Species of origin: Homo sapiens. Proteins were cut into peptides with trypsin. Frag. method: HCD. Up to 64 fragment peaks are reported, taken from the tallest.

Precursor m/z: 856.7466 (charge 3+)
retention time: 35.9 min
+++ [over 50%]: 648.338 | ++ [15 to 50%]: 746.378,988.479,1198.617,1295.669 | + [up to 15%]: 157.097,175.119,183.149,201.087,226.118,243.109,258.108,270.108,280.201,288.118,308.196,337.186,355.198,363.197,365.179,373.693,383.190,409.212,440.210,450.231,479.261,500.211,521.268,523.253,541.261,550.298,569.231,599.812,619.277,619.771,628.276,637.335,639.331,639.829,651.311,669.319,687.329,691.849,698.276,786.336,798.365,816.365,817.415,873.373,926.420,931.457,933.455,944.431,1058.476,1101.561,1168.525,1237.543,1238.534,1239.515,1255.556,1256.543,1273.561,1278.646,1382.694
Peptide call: EASLGTQEQNQSPPLGNAPQASTSR, probability 99%
Modifications: none
Chemical formula: C104H170N34O42
Share of listed intensity explained: 91%
Protein: KN motif and ankyrin repeat domain-containing protein 4 (KANK4, Q5T7N3)
Annotation:
175.119 y1
363.197 y3
450.231 y4
521.268 y5
746.378 y7
373.693 y7++
817.415 y8
409.212 y8++
931.457 y9
988.479 y10
1101.561 y11
1198.617 y12
599.812 y12++
1295.669 y13
648.338 y13++
1382.694 y14
691.849 y14++
201.087 b2
288.118 b3
687.329 b7
816.365 b8
944.431 b9
1058.476 b10
1273.561 b12
365.179 y7-NH3++
1278.646 y13-NH3
639.331 y13-H2O++
639.829 y13-NH3++
270.108 b3-H2O
383.190 b4-H2O
440.210 b5-H2O
541.261 b6-H2O
669.319 b7-H2O
798.365 b8-H2O
926.420 b9-H2O
1168.525 b11-H2O
1255.556 b12-H2O
1256.543 b12-NH3
226.118 int PQ
243.109 int QN
258.108 int QE
308.196 int PPL
479.261 int PPLGN
500.211 int QEQN
550.298 int PPLGNA